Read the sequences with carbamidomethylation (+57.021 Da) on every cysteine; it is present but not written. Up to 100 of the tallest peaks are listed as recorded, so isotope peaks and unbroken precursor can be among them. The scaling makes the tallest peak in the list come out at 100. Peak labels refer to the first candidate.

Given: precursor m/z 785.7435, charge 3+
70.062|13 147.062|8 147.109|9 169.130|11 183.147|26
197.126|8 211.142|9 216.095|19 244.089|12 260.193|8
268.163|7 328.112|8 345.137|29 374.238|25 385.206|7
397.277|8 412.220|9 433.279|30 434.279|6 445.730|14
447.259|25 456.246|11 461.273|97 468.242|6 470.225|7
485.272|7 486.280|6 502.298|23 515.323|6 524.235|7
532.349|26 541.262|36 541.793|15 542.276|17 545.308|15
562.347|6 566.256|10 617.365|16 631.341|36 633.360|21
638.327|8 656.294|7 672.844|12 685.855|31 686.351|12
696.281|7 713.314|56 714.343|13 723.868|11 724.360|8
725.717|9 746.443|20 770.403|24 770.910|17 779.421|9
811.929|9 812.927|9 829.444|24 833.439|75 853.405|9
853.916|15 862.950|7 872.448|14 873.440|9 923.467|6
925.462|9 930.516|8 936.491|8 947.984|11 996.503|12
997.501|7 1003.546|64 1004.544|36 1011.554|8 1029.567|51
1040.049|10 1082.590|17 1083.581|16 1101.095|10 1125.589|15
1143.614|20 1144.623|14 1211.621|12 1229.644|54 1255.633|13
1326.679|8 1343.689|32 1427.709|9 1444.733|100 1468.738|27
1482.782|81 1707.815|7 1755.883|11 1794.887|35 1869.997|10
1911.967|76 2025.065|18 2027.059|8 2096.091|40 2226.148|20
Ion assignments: none
Potential peptides: unknown

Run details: Origin (species): Cuniculiplasma divulgatum. Experimental condition: strain: S5 (JCM 30642T); material: cells; medium: modified DSMZ medium 88. The protein sample was treated with trypsin for digestion.